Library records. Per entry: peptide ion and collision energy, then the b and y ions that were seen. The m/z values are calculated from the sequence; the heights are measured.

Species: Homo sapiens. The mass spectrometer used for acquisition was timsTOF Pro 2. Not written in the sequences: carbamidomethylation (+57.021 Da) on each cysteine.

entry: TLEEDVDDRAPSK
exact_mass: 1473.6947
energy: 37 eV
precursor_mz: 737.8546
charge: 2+
mz: [331.198,344.182,558.336,588.251,673.363,687.320,788.390,802.346,887.458,1002.485,1131.528,1144.512,1260.570]
RelativeIntensity: [732,601,857,295,517,295,676,471,454,465,806,346,999]
annotation: ["y3","b3","y5","b5","y6","b6","y7","b7","y8","y9","y10","b10","y11"]

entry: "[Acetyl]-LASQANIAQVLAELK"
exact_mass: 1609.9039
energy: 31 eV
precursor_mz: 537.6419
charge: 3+
mz: [314.171,389.239,460.277,573.361,585.348,672.429,800.488,939.489]
RelativeIntensity: [726,719,768,999,224,321,566,580]
annotation: ["b3","y3","y4","y5","y11++","y6","y7","b9"]

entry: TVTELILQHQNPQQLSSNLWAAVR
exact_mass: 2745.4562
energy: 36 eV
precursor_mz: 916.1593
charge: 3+
mz: [274.187,416.262,431.214,518.295,544.298,602.341,639.346,657.382,686.870,715.425,735.397,751.902,770.466,792.418,815.931,829.468,872.473,898.524,916.500,1003.532,1035.583,1045.548,1073.069,1102.090,1116.616,1166.108,1223.153,1244.675,1273.677,1277.685,1469.786]
RelativeIntensity: [431,450,416,798,877,196,426,255,284,240,793,935,416,759,127,372,166,475,568,367,455,475,999,323,387,294,343,407,495,309,343]
annotation: ["y2","y4","b4","b9++","b5","y5","b11++","b6","y12++","y6","y13++","b13++","b7","y14++","b14++","y7","b15++","b8","y8","y9","b9","y18++","b19++","y19++","y10","b20++","y21++","y11","y22++","b11","y13"]

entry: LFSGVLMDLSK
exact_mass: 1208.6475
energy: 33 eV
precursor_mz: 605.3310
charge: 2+
mz: [405.213,462.256,593.296,706.380,805.449,862.470,949.502,1096.571]
RelativeIntensity: [582,502,674,650,797,999,558,386]
annotation: ["b4","y4","y5","y6","y7","y8","y9","y10"]

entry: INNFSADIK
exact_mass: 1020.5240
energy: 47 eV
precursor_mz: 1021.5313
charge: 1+
mz: [375.224,446.261,489.246,647.315,762.342,875.426]
RelativeIntensity: [444,304,450,485,999,555]
annotation: ["y3","y4","b4","b6","b7","b8"]

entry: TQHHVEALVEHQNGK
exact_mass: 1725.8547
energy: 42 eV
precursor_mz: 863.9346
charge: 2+
mz: [367.172,446.236,504.231,583.295,603.300,712.337,811.406,924.490,1015.532,1124.569,1223.638,1580.756]
RelativeIntensity: [763,999,370,779,669,779,747,433,519,810,448,71]
annotation: ["b3","y4","b4","y5","b5","y6","y7","y8","b9","y10","y11","b14"]

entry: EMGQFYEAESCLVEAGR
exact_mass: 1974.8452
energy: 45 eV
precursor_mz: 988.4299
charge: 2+
mz: [303.178,432.220,446.170,593.239,644.373,756.302,804.403,885.345,891.435,1020.478,1085.424,1091.515,1220.558,1332.487,1383.621,1530.689]
RelativeIntensity: [999,560,594,723,921,758,887,784,853,698,190,766,388,913,370,77]
annotation: ["y3","y4","b4","b5","y6","b6","y7","b7","y8","y9","b9","y10","y11","b11","y12","y13"]

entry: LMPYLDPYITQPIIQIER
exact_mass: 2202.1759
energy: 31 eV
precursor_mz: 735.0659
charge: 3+
mz: [417.246,434.766,505.248,545.304,618.332,658.388,735.919,771.472,830.412,868.525,980.033,993.475,996.584,1097.631]
RelativeIntensity: [922,776,400,676,392,999,884,392,469,791,446,238,77,630]
annotation: ["y3","y7++","b4","y4","b5","y5","y12++","y6","b7","y7","y16++","b8","y8","y9"]

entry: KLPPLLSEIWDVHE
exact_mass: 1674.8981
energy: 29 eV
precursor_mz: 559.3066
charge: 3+
mz: [384.188,499.215,549.376,685.294,749.492,798.378,878.535]
RelativeIntensity: [934,999,500,948,652,622,579]
annotation: ["y3","y4","b5","y5","b7","y6","b8"]

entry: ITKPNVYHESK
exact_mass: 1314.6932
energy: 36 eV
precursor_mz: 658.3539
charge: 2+
mz: [440.287,500.246,663.310,762.378,876.421,973.474]
RelativeIntensity: [396,389,691,537,999,329]
annotation: ["b4","y4","y5","y6","y7","y8"]

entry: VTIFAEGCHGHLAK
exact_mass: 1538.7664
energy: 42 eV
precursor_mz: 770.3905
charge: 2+
mz: [331.234,461.276,468.293,525.314,532.313,662.373,822.404,879.425,1008.468,1015.467,1079.505,1209.547,1226.573,1339.658]
RelativeIntensity: [685,393,112,414,287,377,516,999,579,500,643,122,356,430]
annotation: ["y3","b4","y4","y5","b5","y6","y7","y8","y9","b9","y10","b11","y11","y12"]